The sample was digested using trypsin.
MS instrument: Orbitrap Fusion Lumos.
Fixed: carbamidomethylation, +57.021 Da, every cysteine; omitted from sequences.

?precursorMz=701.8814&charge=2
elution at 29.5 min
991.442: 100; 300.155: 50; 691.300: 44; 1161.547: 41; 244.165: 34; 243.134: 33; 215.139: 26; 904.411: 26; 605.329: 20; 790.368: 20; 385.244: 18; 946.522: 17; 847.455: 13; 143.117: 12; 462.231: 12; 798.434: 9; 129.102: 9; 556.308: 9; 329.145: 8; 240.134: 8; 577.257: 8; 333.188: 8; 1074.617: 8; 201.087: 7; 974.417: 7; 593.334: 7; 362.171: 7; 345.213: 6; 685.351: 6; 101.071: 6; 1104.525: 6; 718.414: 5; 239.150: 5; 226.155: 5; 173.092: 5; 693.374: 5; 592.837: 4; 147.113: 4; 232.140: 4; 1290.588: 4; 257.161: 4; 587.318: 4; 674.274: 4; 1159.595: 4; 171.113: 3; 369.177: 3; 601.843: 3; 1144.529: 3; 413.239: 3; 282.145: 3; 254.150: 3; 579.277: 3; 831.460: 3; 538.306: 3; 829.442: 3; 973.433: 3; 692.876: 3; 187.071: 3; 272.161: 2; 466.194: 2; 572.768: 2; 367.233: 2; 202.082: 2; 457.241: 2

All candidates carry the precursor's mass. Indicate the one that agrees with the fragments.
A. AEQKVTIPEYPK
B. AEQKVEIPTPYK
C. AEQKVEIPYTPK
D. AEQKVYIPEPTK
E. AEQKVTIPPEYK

Pick C, AEQKVEIPYTPK.

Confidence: 0.99
Marked peaks: 147.113 is y1 +K, 244.165 is y2 +P, 345.213 is y3 +T, 605.329 is y5 +PY, 718.414 is y6 +I, 847.455 is y7 +E, 946.522 is y8 +V, 1074.617 is y9 +K, 601.843 is y10 2+ +Q, 201.087 is b2 +AE, 329.145 is b3 +Q, 457.241 is b4 +K, 556.308 is b5 +V, 685.351 is b6 +E, 798.434 is b7 +I, 1159.595 is b10 +PYT, 129.102 is y1-H2O, 226.155 is y2-H2O, 587.318 is y5-H2O, 829.442 is y7-H2O, 592.837 is y10-H2O 2+, 593.334 is y10-NH3 2+, 173.092 is a2, 692.876 is parent-H2O 2+, 693.374 is parent-NH3 2+, 362.171 is int(PYT), 101.071 is Q immonium
Apparently also in the isolation window: LEGISNVNDETGR (2+), giving 232.140 is y2, 243.134 is b2, 300.155 is b3, 333.188 is y3, 413.239 is b4, 462.231 is y4, 577.257 is y5, 691.300 is y6, 790.368 is y7, 904.411 is y8, 991.442 is y9, 1104.525 is y10, 1161.547 is y11, 1290.588 is y12